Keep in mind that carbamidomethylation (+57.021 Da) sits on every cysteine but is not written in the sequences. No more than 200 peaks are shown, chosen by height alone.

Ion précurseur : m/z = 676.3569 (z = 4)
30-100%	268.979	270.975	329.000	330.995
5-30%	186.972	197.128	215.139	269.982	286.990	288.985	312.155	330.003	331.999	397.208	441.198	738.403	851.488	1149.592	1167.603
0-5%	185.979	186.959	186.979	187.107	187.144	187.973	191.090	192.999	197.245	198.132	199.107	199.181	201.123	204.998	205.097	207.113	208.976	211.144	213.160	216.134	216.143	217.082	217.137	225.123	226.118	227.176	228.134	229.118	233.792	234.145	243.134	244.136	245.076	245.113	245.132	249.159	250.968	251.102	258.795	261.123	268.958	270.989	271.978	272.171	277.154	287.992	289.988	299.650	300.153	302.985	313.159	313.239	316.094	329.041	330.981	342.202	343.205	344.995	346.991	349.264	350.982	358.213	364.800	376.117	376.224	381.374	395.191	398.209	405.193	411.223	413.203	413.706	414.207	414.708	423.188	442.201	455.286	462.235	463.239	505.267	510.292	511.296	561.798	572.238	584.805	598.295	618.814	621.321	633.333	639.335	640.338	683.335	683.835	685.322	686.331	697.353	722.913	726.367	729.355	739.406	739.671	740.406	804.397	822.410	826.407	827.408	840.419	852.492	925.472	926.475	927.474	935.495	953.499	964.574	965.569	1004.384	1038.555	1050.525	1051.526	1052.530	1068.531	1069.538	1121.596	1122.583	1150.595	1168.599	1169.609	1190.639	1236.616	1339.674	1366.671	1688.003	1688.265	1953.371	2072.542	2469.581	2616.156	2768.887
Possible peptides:
  ELPSREQIDVPVDEMLIVELYSK - 99%
Chemical formula: C120H196N28O40S | Calculated mass: 2701.3884 Da | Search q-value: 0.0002 | From protein: Small ribosomal subunit protein uS4 (rpsD, C7GCX6) | Neutral mass: 2701.398 Da | Order taken from the database: E1-L2, P3-Q7, P11-V12, D13-E14, S22-K23
Explained peaks: y3²⁺ at 199.11 | a2 at 215.14 | y2-H2O at 216.13 | a2 isotope at 216.14 | b2-H2O at 225.12 | y2 at 234.15 | b2 at 243.13 | b2 isotope at 244.14 | y3 at 397.21 | y3 isotope at 398.21 | y4 at 510.29 | y4 isotope at 511.30 | y5-H2O at 621.32 | y5 at 639.34 | y5 isotope at 640.34 | y6 at 738.40 | y6 isotope at 739.41 | y6 2nd isotope at 740.41 | b14²⁺ at 804.40 | b7-H2O at 822.41 | b7 at 840.42 | y7 at 851.49 | y7 isotope at 852.49 | b8-H2O at 935.50 | b8 at 953.50 | y8 at 964.57 | y8 isotope at 965.57 | b9-H2O at 1050.53 | b9-H2O isotope at 1051.53 | b9-H2O 2nd isotope at 1052.53 | b9 at 1068.53 | b9 isotope at 1069.54 | b10-H2O at 1149.59 | b10-H2O isotope at 1150.60 | b10 at 1167.60 | b10 isotope at 1168.60 | b10 2nd isotope at 1169.61 | y11 at 1339.67

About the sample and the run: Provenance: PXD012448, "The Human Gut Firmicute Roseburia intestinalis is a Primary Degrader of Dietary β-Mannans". Taxonomy: Roseburia intestinalis L1-82. Conditions of this sample: strain: L1-82; genome: PRJNA30005; medium: YCFA with 0.5% acetylated galactoglucomannan; time: mid-exponential phase. Peptides were produced with trypsin as the protease. These are HCD spectra acquired on Q Exactive.